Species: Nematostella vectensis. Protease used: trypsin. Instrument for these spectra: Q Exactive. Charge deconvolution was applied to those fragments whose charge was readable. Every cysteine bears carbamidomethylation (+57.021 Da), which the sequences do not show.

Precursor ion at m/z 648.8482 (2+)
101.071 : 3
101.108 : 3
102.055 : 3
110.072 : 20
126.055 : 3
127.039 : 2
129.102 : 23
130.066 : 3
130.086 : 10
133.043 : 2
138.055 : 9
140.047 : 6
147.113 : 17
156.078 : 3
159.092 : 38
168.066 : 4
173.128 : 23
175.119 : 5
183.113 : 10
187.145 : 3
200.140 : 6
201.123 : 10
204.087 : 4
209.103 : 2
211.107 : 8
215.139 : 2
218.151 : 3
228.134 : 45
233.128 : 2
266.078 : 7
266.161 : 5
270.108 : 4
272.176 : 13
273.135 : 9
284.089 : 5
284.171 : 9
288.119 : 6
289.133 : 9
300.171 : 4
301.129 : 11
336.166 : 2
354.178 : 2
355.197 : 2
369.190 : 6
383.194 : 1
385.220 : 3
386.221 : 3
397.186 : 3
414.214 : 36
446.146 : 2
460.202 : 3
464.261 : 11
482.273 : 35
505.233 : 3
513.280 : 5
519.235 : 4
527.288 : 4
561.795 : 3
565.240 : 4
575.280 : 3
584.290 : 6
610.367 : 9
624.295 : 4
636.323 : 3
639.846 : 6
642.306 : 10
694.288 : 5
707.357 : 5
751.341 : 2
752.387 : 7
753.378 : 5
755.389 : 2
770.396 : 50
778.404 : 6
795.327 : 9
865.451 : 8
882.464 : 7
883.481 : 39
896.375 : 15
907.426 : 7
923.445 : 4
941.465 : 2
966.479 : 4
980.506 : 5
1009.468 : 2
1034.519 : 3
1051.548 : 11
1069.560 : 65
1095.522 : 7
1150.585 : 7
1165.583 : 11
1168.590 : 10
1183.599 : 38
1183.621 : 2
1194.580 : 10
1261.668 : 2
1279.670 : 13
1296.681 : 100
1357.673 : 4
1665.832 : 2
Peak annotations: 147.113 y1 | 284.171 y2 | 385.220 y3 | 482.273 y4 | 610.367 y5 | 770.396 y6 | 883.481 y7 | 1069.560 y8 | 1183.599 y9 | 228.134 b2 | 414.214 b3 | 1150.585 b9 | 129.102 y1-18 | 130.086 y1-17 | 266.161 y2-18 | 464.261 y4-18 | 752.387 y6-18 | 753.378 y6-17 | 1051.548 y8-18 | 1165.583 y9-18 | 211.107 b2-17 | 397.186 b3-17 | 200.140 a2 | 386.221 a3 | 639.846 parent-18(2+) | 1296.681 parent | 272.176 internal WI-28 | 273.135 internal NW-28 | 289.133 internal CK | 300.171 internal WI | 301.129 internal NW | 336.166 internal PTH | 460.202 internal WIC | 101.108 immonium K | 110.072 immonium H | 133.043 immonium C(cam) | 159.092 immonium W
Suggested sequence: INWICKPTHK
Confidence: 99%
Modifications: only the fixed ones
Intensity explained: 68%
Backbone bonds with an ion: 9 of 9
Protein match: Ribosomal protein L15 (NEMVEDRAFT_v1g194235, A7SWD4)
Residues: 148-157
Taxon: Nematostella vectensis
Order not fixed by the main ion series: none